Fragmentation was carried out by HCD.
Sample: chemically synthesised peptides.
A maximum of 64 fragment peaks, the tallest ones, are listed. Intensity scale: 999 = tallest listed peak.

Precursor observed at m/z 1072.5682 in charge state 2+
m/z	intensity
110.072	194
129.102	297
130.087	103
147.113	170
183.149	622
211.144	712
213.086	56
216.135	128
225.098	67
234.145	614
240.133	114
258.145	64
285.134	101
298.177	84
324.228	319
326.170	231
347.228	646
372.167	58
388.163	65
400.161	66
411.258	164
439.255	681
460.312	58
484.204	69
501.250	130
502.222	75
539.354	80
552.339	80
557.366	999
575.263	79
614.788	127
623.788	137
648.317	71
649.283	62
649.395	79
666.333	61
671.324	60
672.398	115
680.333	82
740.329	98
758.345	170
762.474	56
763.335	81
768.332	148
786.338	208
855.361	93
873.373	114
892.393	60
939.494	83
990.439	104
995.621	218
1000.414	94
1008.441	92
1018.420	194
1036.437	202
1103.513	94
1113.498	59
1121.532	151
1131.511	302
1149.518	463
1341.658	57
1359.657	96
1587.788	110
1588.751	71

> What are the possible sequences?
EKEDFHSYLPIIDPILSK (confidence 0.99)

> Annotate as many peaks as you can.
147.113 (y1+); 234.145 (y2+); 347.228 (y3+); 460.312 (y4+); 557.366 (y5+); 672.398 (y6+); 995.621 (y9+); 258.145 (b2+); 649.283 (b5+); 786.338 (b6+); 873.373 (b7+); 1036.437 (b8+); 1149.518 (b9+); 575.263 (b9++); 623.788 (b10++); 1359.657 (b11+); 680.333 (b11++); 129.102 (y1-H2O+); 130.087 (y1-NH3+); 216.135 (y2-H2O+); 539.354 (y5-H2O+); 240.133 (b2-H2O+); 484.204 (b4-H2O+); 768.332 (b6-H2O+); 855.361 (b7-H2O+); 1018.420 (b8-H2O+); 1131.511 (b9-H2O+); 614.788 (b10-H2O++); 1341.658 (b11-H2O+); 671.324 (b11-H2O++); 758.345 (a6+); 1008.441 (a8+); 1121.532 (a9+); 183.149 (int LP-CO); 211.144 (int LP); 213.086 (int DP); 225.098 (int HS); 285.134 (int FH); 324.228 (int LPI); 326.170 (int IDP); 372.167 (int FHS); 388.163 (int HSY); 400.161 (int DFH); 411.258 (int PILS); 439.255 (int PIID); 649.395 (int PIIDPI); 110.072 (imm. H)